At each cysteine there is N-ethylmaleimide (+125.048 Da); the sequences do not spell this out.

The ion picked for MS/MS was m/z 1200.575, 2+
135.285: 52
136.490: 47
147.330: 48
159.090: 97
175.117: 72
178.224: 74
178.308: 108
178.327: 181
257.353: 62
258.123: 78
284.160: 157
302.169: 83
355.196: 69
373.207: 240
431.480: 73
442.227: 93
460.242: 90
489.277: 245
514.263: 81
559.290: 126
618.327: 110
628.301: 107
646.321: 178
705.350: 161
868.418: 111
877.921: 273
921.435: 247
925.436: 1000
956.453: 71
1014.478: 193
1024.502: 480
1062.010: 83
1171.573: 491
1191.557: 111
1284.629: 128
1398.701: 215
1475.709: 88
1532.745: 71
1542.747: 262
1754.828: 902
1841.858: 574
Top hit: TSLAWSPDGSNLFVGYTDSQVR, 99%
Elemental formula: C106H158N28O36; Theoretical neutral mass: 2399.1394 Da; Backbone bonds with an ion: 13 of 21; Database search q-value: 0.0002; Observed mass: 2399.135 Da; Cleavage: one end was not made by the enzyme
Peaks accounted for:
* 159.090 = Imm-W
* 175.117 = y1
* 258.123 = int(AW)
* 284.160 = b3-H2O
* 302.169 = b3
* 355.196 = b4-H2O
* 373.207 = b4
* 489.277 = y4
* 559.290 = b5
* 618.327 = a6
* 628.301 = b6-H2O
* 646.321 = b6
* 705.350 = y6
* 868.418 = y7
* 877.921 = y16^2
* 921.435 = y17^2
* 925.436 = y8
* 1014.478 = y18^2
* 1024.502 = y9
* 1171.573 = y10
* 1191.557 = p-H2O^2
* 1398.701 = y12
* 1475.709 = b14
* 1532.745 = b15
* 1542.747 = y14
* 1754.828 = y16
* 1841.858 = y17

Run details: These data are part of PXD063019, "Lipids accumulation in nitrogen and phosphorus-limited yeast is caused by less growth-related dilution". The study's record names Yarrowia lipolytica and Rhodotorula toruloides. The sample: strain: IFO0880; material: cells; method: label-free data-dependent acquisition, Orbitrap Fusion Lumos. Cleavage enzyme: trypsin. Fragmentation | HCD.